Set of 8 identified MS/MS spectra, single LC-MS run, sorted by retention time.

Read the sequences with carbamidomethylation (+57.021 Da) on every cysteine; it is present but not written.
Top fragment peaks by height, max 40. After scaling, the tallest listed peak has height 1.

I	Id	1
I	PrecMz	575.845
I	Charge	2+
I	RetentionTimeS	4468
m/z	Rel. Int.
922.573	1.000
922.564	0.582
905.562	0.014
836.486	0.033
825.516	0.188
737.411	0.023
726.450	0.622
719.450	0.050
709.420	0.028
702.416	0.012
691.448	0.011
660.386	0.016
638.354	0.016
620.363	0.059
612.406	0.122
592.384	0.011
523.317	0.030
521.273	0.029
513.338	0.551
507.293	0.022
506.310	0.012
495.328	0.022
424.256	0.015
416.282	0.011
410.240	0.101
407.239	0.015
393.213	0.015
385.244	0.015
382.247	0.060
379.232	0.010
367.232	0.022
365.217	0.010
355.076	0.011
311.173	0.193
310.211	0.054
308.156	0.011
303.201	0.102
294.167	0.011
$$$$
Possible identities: {"EVPVNVPIVGK": "confident, 99%"}
Modified residues: none
Cleavages seen: 7 of 10
Fragment annotation: y_3 = 303.201 | b_3-H2O = 308.156 | int(VPI) = 310.211 | int(PVN) = 311.173 | int(PIVG) = 367.232 | int(VPVN) = 410.240 | y_4 = 416.282 | int(NVPI) = 424.256 | int(PVNVP) = 507.293 | y_5 = 513.338 | b_5-H2O = 521.273 | y_6 = 612.406 | b_6 = 638.354 | y_7-NH3 = 709.420 | y_7 = 726.450 | y_8 = 825.516 | y_9 = 922.573

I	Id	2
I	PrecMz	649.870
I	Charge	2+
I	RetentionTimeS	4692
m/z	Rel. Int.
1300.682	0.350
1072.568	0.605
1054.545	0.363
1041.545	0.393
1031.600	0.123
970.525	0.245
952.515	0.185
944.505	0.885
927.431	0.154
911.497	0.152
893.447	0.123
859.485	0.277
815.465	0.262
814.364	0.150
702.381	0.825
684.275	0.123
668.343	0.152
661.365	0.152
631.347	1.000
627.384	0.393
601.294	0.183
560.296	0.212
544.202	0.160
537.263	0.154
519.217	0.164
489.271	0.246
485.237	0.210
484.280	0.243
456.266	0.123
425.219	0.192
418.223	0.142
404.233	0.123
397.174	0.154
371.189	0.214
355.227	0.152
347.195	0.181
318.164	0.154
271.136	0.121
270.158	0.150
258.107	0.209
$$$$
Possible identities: {"LIQELAAAAAAEK": "confident, 99%"}
Modified residues: none
Cleavages seen: 9 of 12
Fragment annotation: y_3 = 347.195 | b_3 = 355.227 | y_4 = 418.223 | b_4 = 484.280 | y_5 = 489.271 | y_6 = 560.296 | y_7 = 631.347 | y_8 = 702.381 | y_9 = 815.465 | y_10 = 944.505 | y_11-H2O = 1054.545 | y_11 = 1072.568

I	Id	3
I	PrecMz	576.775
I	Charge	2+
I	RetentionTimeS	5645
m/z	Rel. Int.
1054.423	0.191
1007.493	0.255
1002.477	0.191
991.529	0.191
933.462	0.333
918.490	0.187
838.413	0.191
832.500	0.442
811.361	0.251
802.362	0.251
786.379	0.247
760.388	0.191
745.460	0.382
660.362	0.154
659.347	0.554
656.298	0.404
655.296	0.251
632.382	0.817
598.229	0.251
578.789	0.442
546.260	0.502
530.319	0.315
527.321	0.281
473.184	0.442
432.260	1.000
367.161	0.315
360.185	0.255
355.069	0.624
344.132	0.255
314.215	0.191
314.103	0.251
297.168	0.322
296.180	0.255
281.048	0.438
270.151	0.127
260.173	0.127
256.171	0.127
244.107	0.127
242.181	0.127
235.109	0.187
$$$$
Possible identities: {"IDIDESLFSN": "probable, 90%"}
Modified residues: none
Cleavages seen: 3 of 9
Fragment annotation: y_3 = 367.161 | b_6-H2O = 655.296 | b_7 = 786.379 | y_7 = 811.361 | b_8 = 933.462 | b_9-H2O = 1002.477

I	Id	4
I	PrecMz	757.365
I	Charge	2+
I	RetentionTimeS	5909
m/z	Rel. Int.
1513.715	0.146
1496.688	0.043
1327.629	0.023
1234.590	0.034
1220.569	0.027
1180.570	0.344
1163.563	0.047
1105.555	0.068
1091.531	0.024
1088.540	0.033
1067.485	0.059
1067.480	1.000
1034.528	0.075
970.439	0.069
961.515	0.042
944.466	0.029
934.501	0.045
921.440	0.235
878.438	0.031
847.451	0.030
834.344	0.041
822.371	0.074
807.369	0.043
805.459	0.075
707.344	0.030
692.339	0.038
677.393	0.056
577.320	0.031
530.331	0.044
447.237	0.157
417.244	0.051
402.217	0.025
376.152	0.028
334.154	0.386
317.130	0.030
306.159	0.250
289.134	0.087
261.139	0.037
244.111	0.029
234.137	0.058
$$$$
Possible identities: {"WFLPYDDTLESK": "confident, 99%"}
Modified residues: none
Cleavages seen: 7 of 11
Fragment annotation: a_2 = 306.159 | b_2 = 334.154 | int(PYD) = 376.152 | b_3 = 447.237 | y_5 = 577.320 | y_6 = 692.339 | b_5 = 707.344 | y_7 = 807.369 | b_6 = 822.371 | y_8 = 970.439 | y_9 = 1067.485 | y_10-NH3 = 1163.563 | y_10 = 1180.570 | y_11 = 1327.629 | prec = 1513.715

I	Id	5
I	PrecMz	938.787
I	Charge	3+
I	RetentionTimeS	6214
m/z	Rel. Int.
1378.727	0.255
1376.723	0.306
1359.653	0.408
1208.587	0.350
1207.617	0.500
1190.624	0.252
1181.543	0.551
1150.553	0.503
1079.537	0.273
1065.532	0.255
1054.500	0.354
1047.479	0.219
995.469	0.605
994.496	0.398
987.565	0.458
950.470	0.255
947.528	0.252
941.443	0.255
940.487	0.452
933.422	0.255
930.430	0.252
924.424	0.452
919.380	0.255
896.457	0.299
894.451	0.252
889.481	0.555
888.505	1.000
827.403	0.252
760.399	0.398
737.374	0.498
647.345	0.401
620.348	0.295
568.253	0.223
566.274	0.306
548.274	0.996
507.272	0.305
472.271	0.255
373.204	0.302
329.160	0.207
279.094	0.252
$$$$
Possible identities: {"DAVTHLTDAQEWAGGGSMVGALVGSTQR": "probable, 90%"}
Modified residues: none
Cleavages seen: 7 of 27
Fragment annotation: y_5 = 548.274 | y_6 = 647.345 | y_9 = 888.505 | b_9 = 924.424 | y_10 = 987.565 | b_11 = 1181.543 | y_15-NH3 = 1359.653 | y_15 = 1376.723

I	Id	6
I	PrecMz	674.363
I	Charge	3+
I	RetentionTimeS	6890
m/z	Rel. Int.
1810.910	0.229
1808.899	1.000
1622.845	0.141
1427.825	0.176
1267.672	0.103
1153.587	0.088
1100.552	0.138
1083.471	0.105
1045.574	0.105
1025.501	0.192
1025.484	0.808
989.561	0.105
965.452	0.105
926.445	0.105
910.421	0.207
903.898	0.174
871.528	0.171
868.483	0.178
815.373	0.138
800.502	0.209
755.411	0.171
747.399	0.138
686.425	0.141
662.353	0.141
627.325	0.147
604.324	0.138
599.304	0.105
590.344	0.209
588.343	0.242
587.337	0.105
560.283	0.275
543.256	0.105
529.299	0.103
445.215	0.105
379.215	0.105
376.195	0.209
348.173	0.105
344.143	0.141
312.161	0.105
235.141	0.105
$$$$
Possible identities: {"LVWEQVLKPLYGMTTDK": "probable, 90%"}
Modified residues: none
Cleavages seen: 7 of 16
Fragment annotation: int(VWEQ) = 543.256 | y_13++ = 747.399 | b_6 = 755.411 | y_7 = 815.373 | b_7 = 868.483 | y_8-H2O = 910.421 | y_9 = 1025.501 | y_10 = 1153.587 | y_14 = 1622.845 | y_15 = 1808.899

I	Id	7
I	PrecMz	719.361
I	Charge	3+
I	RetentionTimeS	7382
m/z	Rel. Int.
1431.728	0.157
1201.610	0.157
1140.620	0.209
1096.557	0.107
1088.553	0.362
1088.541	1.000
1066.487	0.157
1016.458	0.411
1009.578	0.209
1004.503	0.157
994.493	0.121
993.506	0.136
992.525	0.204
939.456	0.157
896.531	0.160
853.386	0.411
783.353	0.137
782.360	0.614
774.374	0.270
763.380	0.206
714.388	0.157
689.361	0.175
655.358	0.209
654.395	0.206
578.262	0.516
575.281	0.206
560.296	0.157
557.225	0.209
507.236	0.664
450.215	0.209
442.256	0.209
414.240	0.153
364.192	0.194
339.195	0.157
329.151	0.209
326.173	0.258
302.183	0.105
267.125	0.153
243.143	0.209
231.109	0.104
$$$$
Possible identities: {"VLNDVLLQNMYAGFAGSMGR": "probable, 90%"}
Modified residues: none
Cleavages seen: 9 of 19
Fragment annotation: y_4 = 450.215 | y_5 = 507.236 | y_6 = 578.262 | b_6 = 654.395 | y_8 = 782.360 | y_9 = 853.386 | b_9-NH3 = 992.525 | b_9 = 1009.578 | y_10 = 1016.458 | b_10 = 1140.620 | b_13 = 1431.728

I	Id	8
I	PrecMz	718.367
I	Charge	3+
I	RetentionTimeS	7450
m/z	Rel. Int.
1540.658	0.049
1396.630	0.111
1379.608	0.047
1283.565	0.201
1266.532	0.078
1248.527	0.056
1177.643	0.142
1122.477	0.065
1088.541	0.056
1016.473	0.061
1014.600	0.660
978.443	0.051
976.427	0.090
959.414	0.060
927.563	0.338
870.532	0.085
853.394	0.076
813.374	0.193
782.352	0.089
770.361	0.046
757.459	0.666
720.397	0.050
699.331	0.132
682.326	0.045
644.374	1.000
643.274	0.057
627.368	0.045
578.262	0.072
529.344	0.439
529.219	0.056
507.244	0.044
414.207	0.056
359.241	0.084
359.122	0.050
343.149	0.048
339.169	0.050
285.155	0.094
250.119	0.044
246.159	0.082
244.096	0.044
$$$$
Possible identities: {"GINEDGINYYSGLIDGLIAR": "confident, 99%"}
Modified residues: none
Cleavages seen: 13 of 19
Fragment annotation: y_2 = 246.159 | b_3 = 285.155 | int(NED) = 359.122 | y_3 = 359.241 | b_5 = 529.219 | y_5 = 529.344 | y_6 = 644.374 | b_7 = 699.331 | y_7 = 757.459 | b_8 = 813.374 | y_8 = 870.532 | y_9 = 927.563 | b_9-NH3 = 959.414 | b_9 = 976.427 | y_10 = 1014.600 | b_10-NH3 = 1122.477 | y_11 = 1177.643 | b_12-NH3 = 1266.532 | b_12 = 1283.565 | b_13-NH3 = 1379.608 | b_13 = 1396.630

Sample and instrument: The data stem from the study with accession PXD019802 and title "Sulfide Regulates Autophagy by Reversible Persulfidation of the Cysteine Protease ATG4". The sample is from Arabidopsis thaliana. Conditions of this sample: genotype: wild type; material: leaf; treatment: abscisic acid; time: 3 h; medium: soil; extract: persulfidated proteins (tag-switch, streptavidin enrichment). Cleaved with trypsin. Instrument used: TripleTOF 5600.